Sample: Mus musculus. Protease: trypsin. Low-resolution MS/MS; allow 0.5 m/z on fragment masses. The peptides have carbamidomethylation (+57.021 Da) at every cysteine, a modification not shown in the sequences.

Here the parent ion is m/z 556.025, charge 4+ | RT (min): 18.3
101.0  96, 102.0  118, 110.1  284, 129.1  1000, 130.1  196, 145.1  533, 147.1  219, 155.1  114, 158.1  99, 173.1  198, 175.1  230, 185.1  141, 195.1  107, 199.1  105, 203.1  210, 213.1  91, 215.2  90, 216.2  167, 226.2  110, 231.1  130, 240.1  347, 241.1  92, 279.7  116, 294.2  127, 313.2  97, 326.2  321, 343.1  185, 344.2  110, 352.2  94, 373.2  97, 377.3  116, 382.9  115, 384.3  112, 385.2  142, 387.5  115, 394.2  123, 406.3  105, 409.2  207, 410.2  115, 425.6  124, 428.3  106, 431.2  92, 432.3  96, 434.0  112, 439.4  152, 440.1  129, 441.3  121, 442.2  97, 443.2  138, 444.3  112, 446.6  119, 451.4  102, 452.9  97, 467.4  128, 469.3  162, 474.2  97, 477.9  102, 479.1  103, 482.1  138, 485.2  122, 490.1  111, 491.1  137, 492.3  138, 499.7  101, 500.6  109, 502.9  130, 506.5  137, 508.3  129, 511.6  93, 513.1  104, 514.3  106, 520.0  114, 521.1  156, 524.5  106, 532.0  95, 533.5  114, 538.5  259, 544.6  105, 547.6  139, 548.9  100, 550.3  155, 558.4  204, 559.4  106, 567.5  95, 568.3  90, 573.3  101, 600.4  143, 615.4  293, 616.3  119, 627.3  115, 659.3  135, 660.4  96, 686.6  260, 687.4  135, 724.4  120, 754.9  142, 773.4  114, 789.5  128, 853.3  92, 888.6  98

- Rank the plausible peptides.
  TATECASKPGTTQDSAGPSKVK (firm, 99%)

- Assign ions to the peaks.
  y1-H2O: 129.1
a2: 145.1
y1: 147.1
b2-H2O: 155.1
b2: 173.1
b4-H2O: 385.2
y5: 558.4
y6: 615.4
y6 iso1: 616.3
y8: 773.4
y9: 888.6

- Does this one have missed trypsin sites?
  After K20; 1 in total.

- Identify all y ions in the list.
  y1, y5, y6, y8 and y9.